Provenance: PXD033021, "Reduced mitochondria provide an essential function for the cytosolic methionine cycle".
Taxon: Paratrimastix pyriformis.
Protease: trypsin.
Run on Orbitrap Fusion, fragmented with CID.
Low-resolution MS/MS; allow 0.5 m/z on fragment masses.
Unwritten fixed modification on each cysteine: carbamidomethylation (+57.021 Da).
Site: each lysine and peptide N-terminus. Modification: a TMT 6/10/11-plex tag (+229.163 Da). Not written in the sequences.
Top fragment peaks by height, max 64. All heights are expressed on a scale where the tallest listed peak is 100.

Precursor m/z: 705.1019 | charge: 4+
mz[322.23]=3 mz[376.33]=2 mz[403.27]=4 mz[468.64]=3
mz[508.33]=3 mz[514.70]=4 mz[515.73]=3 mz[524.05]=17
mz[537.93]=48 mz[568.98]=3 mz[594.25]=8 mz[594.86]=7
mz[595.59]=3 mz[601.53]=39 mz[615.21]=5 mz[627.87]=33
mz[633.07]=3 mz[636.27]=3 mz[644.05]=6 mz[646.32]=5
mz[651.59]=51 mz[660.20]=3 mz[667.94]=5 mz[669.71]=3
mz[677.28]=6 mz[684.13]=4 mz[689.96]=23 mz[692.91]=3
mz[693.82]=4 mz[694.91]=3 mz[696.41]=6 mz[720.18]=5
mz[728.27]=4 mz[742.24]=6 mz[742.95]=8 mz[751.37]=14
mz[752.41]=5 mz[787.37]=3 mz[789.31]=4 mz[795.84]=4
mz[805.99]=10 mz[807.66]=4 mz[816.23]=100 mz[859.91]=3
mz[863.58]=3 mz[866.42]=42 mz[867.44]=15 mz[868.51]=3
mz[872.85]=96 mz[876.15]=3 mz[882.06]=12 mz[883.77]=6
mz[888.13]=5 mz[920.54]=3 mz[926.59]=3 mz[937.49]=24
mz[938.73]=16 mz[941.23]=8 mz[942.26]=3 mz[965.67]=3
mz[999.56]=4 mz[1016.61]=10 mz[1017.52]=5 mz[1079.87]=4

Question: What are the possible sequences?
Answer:
* FMQDDAHIFVRPDQVEQEIDR, confident

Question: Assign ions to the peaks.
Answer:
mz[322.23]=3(none) mz[376.33]=2(none) mz[403.27]=4(y3) mz[468.64]=3(none)
mz[508.33]=3(b2) mz[514.70]=4(none) mz[515.73]=3(none) mz[524.05]=17(none)
mz[537.93]=48(b7++) mz[568.98]=3(none) mz[594.25]=8(none) mz[594.86]=7(none)
mz[595.59]=3(none) mz[601.53]=39(b13+++) mz[615.21]=5(none) mz[627.87]=33(y15+++)
mz[633.07]=3(none) mz[636.27]=3(b3) mz[644.05]=6(none) mz[646.32]=5(none)
mz[651.59]=51(y16+++) mz[660.20]=3(none) mz[667.94]=5(none) mz[669.71]=3(none)
mz[677.28]=6(none) mz[684.13]=4(none) mz[689.96]=23(y17+++) mz[692.91]=3(y11++)
mz[693.82]=4(none) mz[694.91]=3(none) mz[696.41]=6(none) mz[720.18]=5(none)
mz[728.27]=4(none) mz[742.24]=6(none) mz[742.95]=8(none) mz[751.37]=14(b4)
mz[752.41]=5(b4 isotope) mz[787.37]=3(none) mz[789.31]=4(y6) mz[795.84]=4(none)
mz[805.99]=10(b18+++) mz[807.66]=4(none) mz[816.23]=100(y13++) mz[859.91]=3(none)
mz[863.58]=3(none) mz[866.42]=42(b5) mz[867.44]=15(b5 isotope) mz[868.51]=3(none)
mz[872.85]=96(y14++) mz[876.15]=3(none) mz[882.06]=12(b20+++) mz[883.77]=6(none)
mz[888.13]=5(none) mz[920.54]=3(none) mz[926.59]=3(none) mz[937.49]=24(b6)
mz[938.73]=16(none) mz[941.23]=8(y15++) mz[942.26]=3(none) mz[965.67]=3(b14++)
mz[999.56]=4(none) mz[1016.61]=10(y8) mz[1017.52]=5(y8 isotope) mz[1079.87]=4(none)

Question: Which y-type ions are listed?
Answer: y3, y6, y8, y11, y13, y14, y15, y16 and y17.

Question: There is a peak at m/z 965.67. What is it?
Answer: The identity of the m/z 965.67 peak is b14++: the first 14 residues (FMQDDAHIFVRPDQ), charge 2+.